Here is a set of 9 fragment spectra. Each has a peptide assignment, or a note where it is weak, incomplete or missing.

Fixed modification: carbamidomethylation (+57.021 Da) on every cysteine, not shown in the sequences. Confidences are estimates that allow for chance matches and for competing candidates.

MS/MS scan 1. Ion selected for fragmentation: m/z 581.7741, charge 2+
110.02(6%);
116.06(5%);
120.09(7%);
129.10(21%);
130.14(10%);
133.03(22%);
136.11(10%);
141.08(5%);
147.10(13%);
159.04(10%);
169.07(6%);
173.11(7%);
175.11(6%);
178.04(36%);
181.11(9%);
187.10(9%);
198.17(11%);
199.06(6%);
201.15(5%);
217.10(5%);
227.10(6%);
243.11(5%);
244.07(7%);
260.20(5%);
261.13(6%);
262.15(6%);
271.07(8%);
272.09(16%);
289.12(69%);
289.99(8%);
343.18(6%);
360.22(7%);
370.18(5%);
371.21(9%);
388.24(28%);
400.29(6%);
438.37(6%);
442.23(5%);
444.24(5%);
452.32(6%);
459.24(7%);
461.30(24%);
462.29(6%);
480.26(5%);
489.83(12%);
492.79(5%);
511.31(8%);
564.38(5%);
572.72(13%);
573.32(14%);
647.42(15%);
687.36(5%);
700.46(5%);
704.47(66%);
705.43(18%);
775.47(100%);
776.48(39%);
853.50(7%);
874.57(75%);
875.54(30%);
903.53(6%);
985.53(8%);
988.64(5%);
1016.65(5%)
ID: unknown

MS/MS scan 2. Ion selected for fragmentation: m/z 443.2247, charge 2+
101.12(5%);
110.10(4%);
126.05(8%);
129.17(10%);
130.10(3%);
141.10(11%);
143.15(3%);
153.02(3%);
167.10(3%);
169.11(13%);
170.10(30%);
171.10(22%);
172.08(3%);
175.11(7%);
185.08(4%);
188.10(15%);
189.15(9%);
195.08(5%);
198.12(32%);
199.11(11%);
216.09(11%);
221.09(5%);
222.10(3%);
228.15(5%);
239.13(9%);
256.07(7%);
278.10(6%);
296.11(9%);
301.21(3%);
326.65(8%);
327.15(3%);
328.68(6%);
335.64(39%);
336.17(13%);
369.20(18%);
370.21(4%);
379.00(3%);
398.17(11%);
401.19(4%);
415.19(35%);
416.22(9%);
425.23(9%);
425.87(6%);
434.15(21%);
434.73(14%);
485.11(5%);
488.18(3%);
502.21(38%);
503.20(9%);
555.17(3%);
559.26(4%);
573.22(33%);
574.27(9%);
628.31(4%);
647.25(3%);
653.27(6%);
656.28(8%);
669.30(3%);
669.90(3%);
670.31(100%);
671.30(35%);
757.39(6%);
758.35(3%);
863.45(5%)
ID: QSPASPER[Methyl]
Confidence: fair, 65%
Also possible: QSPASPE[Methyl]R (speculative, 25%)
Too few site-determining ions to place the modification firmly.
Annotated peaks (first sequence): a(1) 101.12, a(2) 188.10, b(2)-H2O 198.12, b(2) 216.09, b(3)-NH3 296.11, y(2)-NH3 301.21, y(6)^2+ 335.64, y(3)-NH3 398.17, y(3) 415.19, y(3) iso1 416.22, precursor-H2O^2+ 434.15, y(4)-NH3 485.11, y(4) 502.21, y(4) iso1 503.20, y(5)-H2O 555.17, y(5) 573.22, y(5) iso1 574.27, y(6)-NH3 653.27, a(7) 669.30, y(6) 670.31, y(6) iso1 671.30, y(7) 757.39, y(7) iso1 758.35

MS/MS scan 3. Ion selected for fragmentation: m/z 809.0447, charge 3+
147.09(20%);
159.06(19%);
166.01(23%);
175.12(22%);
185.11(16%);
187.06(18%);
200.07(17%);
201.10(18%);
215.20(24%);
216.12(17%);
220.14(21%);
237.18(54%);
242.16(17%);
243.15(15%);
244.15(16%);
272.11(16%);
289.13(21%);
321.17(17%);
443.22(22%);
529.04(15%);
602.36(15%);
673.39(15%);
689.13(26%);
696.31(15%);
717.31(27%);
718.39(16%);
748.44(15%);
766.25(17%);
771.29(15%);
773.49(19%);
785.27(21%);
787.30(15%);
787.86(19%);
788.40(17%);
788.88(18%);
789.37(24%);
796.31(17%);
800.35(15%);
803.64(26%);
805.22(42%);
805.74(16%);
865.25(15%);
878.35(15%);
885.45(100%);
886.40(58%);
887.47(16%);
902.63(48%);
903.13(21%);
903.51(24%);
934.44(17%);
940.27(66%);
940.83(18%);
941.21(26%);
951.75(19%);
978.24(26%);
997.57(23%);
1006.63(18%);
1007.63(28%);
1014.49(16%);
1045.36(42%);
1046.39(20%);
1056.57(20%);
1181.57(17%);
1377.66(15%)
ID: not identified

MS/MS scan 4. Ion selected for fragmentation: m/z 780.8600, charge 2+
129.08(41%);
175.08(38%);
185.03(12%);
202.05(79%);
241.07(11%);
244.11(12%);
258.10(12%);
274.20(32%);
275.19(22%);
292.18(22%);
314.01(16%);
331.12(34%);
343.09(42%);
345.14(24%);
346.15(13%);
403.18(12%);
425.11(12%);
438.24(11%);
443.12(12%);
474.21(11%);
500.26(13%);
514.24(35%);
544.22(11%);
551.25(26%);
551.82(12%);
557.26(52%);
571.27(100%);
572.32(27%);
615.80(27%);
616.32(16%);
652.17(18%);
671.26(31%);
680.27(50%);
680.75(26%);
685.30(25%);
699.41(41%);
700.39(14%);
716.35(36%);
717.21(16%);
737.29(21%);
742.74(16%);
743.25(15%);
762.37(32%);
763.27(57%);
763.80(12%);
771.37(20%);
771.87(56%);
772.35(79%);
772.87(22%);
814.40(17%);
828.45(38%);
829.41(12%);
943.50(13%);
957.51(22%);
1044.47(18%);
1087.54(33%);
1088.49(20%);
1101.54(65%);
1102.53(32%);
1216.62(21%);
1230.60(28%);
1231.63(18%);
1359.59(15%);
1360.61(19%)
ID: SNEEGSEEKGPE[Methyl]VR
Confidence: speculative, 35%
Also possible: SNEEGSEE[Methyl]KGPEVR (speculative, 25%); SNEEGSE[Methyl]EKGPEVR (speculative, 15%); SNEEGSEEK[Methyl]GPEVR (speculative, 10%); other (speculative, 15%)
Too few site-determining ions to place the modification firmly.
Annotated peaks (first sequence): y(1) 175.08, b(2)-NH3 185.03, b(2) 202.05, y(2) 274.20, b(3)-NH3 314.01, b(3) 331.12, b(4)-NH3 443.12, b(5)-NH3 500.26, y(4) 514.24, y(10)^2+ 551.25, y(5) 571.27, y(5) iso1 572.32, y(11)^2+ 615.80, y(12)^2+ 680.27, y(6) 699.41, y(6) iso1 700.39, y(13)^2+ 737.29, precursor-H2O^2+ 771.87, y(7) 828.45, y(7) iso1 829.41, y(8) 957.51, y(9) 1044.47, y(10) 1101.54, y(10) iso1 1102.53, y(11) 1230.60, y(11) iso1 1231.63, y(12) 1359.59

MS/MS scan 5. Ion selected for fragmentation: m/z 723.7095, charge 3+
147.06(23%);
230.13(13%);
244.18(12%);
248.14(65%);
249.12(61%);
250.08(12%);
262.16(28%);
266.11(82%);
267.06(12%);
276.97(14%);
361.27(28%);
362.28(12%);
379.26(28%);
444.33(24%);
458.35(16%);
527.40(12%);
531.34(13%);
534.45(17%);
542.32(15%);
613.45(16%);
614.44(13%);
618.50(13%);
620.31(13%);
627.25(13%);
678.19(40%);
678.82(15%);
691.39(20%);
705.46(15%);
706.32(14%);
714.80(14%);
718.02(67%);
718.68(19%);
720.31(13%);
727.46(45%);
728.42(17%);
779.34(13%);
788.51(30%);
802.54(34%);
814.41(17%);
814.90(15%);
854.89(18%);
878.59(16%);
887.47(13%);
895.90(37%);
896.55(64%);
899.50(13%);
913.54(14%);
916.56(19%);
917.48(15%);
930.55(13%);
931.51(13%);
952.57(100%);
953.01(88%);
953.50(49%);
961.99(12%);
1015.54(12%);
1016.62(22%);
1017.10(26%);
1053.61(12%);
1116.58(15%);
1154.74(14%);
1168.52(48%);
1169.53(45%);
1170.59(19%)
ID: not identified

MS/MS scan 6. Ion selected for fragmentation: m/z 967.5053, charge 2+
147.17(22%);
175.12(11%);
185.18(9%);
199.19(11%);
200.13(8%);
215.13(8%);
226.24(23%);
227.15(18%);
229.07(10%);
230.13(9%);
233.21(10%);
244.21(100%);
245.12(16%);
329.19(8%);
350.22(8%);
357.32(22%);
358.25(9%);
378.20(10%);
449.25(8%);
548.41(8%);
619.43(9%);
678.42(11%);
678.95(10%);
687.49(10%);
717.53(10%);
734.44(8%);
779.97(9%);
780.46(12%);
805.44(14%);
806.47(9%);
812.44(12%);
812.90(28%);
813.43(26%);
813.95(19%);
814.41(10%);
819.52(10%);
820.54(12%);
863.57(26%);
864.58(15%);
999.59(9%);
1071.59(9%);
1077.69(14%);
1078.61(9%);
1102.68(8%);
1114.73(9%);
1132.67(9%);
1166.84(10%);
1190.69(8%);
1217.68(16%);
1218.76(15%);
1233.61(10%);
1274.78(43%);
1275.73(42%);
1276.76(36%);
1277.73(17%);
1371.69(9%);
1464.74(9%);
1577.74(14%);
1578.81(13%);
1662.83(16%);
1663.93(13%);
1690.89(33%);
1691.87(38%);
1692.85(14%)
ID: FLDGDRLTLADCSLLPK
Confidence: good, 90%
Chemical formula: C85H140N22O27S
Annotated peaks: y(1) 147.17, y(2)-H2O 226.24, a(2) 233.21, y(2) 244.21, y(3) 357.32, b(5) 548.41, b(6)-NH3 687.49, y(6) 717.53, y(14)^2+ 779.97, y(9)-NH3 999.59, b(10) 1102.68, b(11) 1217.68, b(11) iso1 1218.76, b(13) 1464.74, b(14) 1577.74, b(14) iso1 1578.81, b(15) 1690.89, b(15) iso1 1691.87

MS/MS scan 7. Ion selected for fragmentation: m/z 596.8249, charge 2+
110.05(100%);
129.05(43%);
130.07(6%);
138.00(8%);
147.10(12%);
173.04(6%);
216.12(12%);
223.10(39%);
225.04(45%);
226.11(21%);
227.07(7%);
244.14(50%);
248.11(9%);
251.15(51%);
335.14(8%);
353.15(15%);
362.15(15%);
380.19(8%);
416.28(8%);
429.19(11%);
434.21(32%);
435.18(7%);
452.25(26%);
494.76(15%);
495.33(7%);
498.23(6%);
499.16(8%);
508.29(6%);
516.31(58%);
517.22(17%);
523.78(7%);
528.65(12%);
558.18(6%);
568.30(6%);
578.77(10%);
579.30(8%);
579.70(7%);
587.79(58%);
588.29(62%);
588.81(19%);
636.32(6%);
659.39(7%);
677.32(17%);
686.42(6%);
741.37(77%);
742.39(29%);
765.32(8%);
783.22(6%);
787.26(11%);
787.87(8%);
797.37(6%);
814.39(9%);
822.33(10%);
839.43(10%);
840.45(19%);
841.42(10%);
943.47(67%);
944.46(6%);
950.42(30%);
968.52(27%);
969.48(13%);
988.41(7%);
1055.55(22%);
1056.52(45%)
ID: HSKVPQPGNTK
Confidence: firm, 99%
Chemical formula: C51H85N17O16
Annotated peaks: y(1)-H2O 129.05, y(1) 147.10, b(2) 225.04, y(2) 248.11, b(3)-H2O 335.14, b(3) 353.15, y(3) 362.15, b(8)^2+ 416.28, b(4)-H2O 434.21, b(4) 452.25, y(5)-H2O 498.23, y(5)-NH3 499.16, y(5) 516.31, y(5) iso1 517.22, b(10)^2+ 523.78, precursor-H2O^2+ 587.79, b(6)-H2O 659.39, b(6) 677.32, y(7) 741.37, y(7) iso1 742.39, b(8)-NH3 814.39, y(8)-H2O 822.33, y(8) 840.45, y(8) iso1 841.42, y(9)-H2O 950.42, y(9) 968.52, y(9) iso1 969.48, y(10) 1055.55

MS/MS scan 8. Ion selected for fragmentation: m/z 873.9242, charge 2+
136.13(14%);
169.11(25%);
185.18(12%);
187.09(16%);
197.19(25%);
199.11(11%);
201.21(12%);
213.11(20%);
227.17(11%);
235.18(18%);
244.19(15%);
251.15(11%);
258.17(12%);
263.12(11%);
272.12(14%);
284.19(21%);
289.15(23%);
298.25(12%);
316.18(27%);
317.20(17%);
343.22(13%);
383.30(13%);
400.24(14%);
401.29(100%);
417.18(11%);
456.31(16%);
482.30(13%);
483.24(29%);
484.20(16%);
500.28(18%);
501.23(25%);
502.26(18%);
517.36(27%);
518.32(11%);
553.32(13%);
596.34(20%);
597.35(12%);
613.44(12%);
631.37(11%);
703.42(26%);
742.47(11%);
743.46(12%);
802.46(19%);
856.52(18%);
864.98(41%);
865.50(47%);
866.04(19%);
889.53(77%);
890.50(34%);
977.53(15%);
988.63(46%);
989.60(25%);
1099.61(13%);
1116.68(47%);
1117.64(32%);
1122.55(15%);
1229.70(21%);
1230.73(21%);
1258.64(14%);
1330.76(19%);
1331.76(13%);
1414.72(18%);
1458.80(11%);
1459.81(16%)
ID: QCQTLQVSVADAEQR[Methyl]
Confidence: tentative, 45%
Also possible: QCQTLQVSVADAE[Methyl]QR (tentative, 40%)
Too few site-determining ions to place the modification firmly.
Annotated peaks (first sequence): b(2)-NH3 272.12, b(2) 289.15, b(3)-NH3 400.24, b(3) 417.18, b(4)-H2O or y(4)-NH3 500.28, b(4)-NH3 501.23, y(4) 517.36, b(4) 518.32, b(5)-H2O 613.44, b(5) 631.37, y(6) 703.42, b(6)-NH3 742.47, y(7) 802.46, precursor-H2O^2+ 864.98, y(8) 889.53, y(8) iso1 890.50, y(9) 988.63, y(9) iso1 989.60, y(10)-NH3 1099.61, y(10) 1116.68, y(10) iso1 1117.64, y(11) 1229.70, y(12) 1330.76, y(12) iso1 1331.76, y(13) 1458.80

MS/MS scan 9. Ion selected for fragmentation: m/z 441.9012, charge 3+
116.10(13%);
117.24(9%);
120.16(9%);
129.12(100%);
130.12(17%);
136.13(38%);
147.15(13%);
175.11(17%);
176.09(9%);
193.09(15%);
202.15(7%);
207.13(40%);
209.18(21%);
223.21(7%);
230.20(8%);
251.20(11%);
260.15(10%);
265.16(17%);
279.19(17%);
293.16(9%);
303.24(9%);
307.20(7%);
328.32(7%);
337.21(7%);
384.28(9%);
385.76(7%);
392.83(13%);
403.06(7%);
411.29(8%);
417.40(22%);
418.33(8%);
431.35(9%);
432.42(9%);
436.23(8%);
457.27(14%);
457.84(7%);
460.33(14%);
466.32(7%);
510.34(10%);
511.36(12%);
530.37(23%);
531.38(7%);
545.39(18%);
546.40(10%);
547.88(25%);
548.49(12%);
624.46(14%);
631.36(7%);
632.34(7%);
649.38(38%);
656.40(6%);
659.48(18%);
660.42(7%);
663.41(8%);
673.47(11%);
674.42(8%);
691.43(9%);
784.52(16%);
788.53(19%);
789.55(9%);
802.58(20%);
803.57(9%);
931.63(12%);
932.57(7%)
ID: TKYEEE[Methyl]INKR
Confidence: fair, 75%
Also possible: TKYEE[Methyl]EINKR (speculative, 10%); TKYE[Methyl]EEINKR (speculative, 5%)
Too few site-determining ions to place the modification firmly.
Annotated peaks (first sequence): Y immonium 136.13, y(1) 175.11, a(2) 202.15, y(3)^2+ 209.18, b(2) 230.20, y(2) 303.24, y(5)-H2O^2+ 328.32, y(5)^2+ 337.21, y(3) 417.40, y(3) iso1 418.33, precursor-H2O^3+ 436.23, y(7)^2+ 466.32, b(8)^2+ 511.36, y(4) 530.37, y(4) iso1 531.38, y(8)^2+ 547.88, y(5)-NH3 656.40, y(5) 673.47, y(6) 802.58, y(6) iso1 803.57, y(7) 931.63, y(7) iso1 932.57

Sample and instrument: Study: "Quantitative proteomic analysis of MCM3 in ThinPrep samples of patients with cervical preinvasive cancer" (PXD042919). Species sampled: Homo sapiens. Protease used: trypsin. MS2 resolution: low (0.5 m/z tolerance).